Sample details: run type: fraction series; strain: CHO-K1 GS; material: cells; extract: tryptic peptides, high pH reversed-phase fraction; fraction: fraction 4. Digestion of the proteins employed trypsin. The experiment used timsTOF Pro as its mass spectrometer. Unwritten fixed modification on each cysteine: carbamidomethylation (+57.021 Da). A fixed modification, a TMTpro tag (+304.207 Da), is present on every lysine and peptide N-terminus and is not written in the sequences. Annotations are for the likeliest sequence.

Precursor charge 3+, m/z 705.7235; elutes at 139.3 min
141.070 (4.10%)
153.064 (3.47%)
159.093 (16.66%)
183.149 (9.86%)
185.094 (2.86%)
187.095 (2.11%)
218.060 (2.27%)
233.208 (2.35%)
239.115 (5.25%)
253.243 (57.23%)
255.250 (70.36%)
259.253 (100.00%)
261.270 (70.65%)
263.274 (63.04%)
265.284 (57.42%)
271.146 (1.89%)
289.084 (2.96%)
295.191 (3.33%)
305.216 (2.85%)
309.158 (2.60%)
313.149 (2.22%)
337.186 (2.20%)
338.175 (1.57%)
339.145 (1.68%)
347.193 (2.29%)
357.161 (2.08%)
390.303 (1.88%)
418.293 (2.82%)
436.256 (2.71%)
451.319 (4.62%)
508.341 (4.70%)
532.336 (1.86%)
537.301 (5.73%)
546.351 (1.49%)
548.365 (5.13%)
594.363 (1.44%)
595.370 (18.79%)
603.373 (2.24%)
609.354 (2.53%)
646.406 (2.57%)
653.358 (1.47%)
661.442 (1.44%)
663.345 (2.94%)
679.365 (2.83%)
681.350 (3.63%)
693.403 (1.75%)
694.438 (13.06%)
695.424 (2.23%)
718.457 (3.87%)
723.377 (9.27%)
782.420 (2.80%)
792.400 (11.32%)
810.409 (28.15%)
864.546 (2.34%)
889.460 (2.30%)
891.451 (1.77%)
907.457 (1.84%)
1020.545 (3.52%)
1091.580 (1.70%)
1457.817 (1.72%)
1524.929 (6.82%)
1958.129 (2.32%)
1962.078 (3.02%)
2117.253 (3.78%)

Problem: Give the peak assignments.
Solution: 810.409 = b4, 595.370 = y3, 159.093 = Imm-W, 694.438 = y4, 792.400 = b4-H2O, 723.377 = b3, 537.301 = b2, 508.341 = y2, 451.319 = y1, 1020.545 = b6, 782.420 = a4, 436.256 = b1, 864.546 = y6, 889.460 = b5-H2O, 907.457 = b5, 1091.580 = b7

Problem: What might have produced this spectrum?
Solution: MTWSPLACGIVSGK
Confidence in the match: 99%
Other possibilities: -

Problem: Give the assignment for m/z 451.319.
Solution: m/z 451.319 is identified as y1, representing the last residue (K), charge 1+.